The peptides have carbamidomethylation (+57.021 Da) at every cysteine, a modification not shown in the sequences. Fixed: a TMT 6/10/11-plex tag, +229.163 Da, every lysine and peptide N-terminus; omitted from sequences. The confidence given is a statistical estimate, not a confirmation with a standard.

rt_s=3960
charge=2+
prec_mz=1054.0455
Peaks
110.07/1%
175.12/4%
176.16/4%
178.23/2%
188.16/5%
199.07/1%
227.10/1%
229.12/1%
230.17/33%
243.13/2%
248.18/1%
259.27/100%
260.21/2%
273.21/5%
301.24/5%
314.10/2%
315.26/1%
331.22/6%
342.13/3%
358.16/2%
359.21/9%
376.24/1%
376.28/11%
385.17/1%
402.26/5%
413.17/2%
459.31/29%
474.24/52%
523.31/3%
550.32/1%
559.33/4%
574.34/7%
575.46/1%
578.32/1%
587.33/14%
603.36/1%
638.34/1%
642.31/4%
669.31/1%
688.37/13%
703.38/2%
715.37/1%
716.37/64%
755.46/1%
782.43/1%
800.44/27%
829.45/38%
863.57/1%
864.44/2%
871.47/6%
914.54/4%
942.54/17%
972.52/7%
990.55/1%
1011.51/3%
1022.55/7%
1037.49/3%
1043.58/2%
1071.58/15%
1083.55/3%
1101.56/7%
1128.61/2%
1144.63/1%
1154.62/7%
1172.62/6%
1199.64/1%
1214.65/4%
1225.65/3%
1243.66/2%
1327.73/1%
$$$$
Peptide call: EDLELIETAPEDM[Oxidation]K
How sure: very high, 99%
Monoisotopic mass: 2106.0808 Da
Matched intensity: 70%
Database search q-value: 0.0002
Organism: Bacillus subtilis
Measured neutral mass: 2106.076 Da
Peak assignments: 376.28 -> y1 +K | 523.31 -> y2 +M[Oxidation] | 638.34 -> y3 +D | 864.44 -> y5 +PE | 359.21 -> b1 +E | 474.24 -> b2 +D | 587.33 -> b3 +L | 716.37 -> b4 +E | 829.45 -> b5 +L | 942.54 -> b6 +I | 1071.58 -> b7 +E | 1172.62 -> b8 +T | 1243.66 -> b9 +A | 459.31 -> y2-CH4SO | 574.34 -> y3-CH4SO | 703.38 -> y4-CH4SO | 800.44 -> y5-CH4SO | 871.47 -> y6-CH4SO | 972.52 -> y7-CH4SO | 1101.56 -> y8-CH4SO | 1214.65 -> y9-CH4SO | 1327.73 -> y10-CH4SO | 1154.62 -> b8-H2O | 1225.65 -> b9-H2O | 331.22 -> a1 | 559.33 -> a3 | 688.37 -> a4 | 914.54 -> a6 | 1043.58 -> a7 | 1144.63 -> a8 | 227.10 -> int(PE) | 229.12 -> int(DL) | 243.13 -> int(LE) | 342.13 -> int(PED) | 358.16 -> int(DLE) | 413.17 -> int(APED) | 230.17 -> tag ion

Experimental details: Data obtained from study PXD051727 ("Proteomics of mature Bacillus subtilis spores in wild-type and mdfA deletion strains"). In terms of species, the sample is from Bacillus subtilis PY79. Experimental condition: strain: PY79; material: mature spores; extract: high pH reversed-phase peptide fraction; fraction: 1. Digest: trypsin. Acquisition was done on Orbitrap Fusion.